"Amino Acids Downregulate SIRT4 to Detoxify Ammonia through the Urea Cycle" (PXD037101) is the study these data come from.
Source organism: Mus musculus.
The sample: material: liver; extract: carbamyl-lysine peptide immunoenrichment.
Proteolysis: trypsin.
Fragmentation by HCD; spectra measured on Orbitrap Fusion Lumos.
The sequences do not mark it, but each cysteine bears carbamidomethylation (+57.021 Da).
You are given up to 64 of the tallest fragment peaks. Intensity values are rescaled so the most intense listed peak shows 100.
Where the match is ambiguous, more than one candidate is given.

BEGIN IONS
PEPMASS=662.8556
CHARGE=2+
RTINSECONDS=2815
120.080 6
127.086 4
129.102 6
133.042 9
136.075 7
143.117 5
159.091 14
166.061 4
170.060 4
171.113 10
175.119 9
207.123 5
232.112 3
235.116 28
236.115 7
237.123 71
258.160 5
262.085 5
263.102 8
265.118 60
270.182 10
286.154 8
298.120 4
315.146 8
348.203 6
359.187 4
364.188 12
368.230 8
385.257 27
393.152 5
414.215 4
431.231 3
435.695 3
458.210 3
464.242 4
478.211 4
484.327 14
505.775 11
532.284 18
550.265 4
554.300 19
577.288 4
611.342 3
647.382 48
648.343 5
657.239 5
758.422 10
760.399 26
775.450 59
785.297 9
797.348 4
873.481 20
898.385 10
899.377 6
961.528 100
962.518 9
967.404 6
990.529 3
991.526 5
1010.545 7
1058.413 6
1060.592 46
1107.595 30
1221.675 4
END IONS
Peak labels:
y1: 175.119
y3: 385.257
y4: 484.327
y5: 647.382
y6: 775.450
y7: 961.528
y8: 1060.592
b2: 265.118
b3: 364.188
b4: 550.265
y3-17: 368.230
y6-17: 758.422
a2: 237.123
int. VW-28: 258.160
int. VW: 286.154
int. WQ: 315.146
int. VWQ: 414.215
int. WQY: 478.211
Imm-Y: 136.075
Imm-W: 159.091
Sequence: TYVWQYVPIR
Confidence: high
Alternative assignments: none
Chemical formula: C65H93N15O15
Explained intensity: 59%
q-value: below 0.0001
From protein: Dehydrogenase/reductase 7 like 1 (Dhrs7l, A0A140LIS8)
Protein's organism: Mus musculus